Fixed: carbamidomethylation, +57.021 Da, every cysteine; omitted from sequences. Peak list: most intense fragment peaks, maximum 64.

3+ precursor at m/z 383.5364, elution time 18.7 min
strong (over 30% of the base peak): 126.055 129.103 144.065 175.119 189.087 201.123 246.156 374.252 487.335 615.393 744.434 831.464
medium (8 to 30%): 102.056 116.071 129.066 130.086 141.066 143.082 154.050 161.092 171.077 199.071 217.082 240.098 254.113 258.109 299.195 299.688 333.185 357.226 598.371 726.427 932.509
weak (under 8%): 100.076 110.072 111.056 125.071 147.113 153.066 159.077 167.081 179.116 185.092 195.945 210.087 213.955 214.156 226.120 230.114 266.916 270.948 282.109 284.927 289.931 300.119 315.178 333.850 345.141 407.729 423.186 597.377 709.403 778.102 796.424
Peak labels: 175.119 [y(1) +R], 246.156 [y(2) +A], 374.252 [y(3) +K], 487.335 [y(4) +L], 615.393 [y(5) +Q], 744.434 [y(6) +E], 831.464 [y(7) +S], 932.509 [y(8) +T], 217.082 [b(2) +DT], 357.226 [y(3)-NH3], 179.116 [y(3)-NH3²⁺], 598.371 [y(5)-NH3], 299.688 [y(5)-NH3²⁺], 726.427 [y(6)-H2O], 407.729 [y(7)-NH3²⁺], 199.071 [b(2)-H2O], 300.119 [b(3)-H2O], 189.087 [a(2)], 230.114 [int. EQ-CO], 240.098 [int. EQ-H2O], 258.109 [int. EQ], 345.141 [int. SEQ], 102.056 [imm E]
Putative IDs:
1) DTTSEQLKAR (0.99)
Molecular formula: C46H81N15O19; Calculated mass: 1147.5833 Da; Mass error: +3.5 ppm; Share of listed intensity explained: 57%; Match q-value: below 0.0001; Precursor neutral mass: 1147.587 Da; Residues whose order the peaks leave open: D1-T2

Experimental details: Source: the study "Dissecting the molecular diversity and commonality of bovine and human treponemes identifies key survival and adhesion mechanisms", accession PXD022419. Sample conditions: material: cell pellet. The digesting enzyme was trypsin. Acquired on Q Exactive.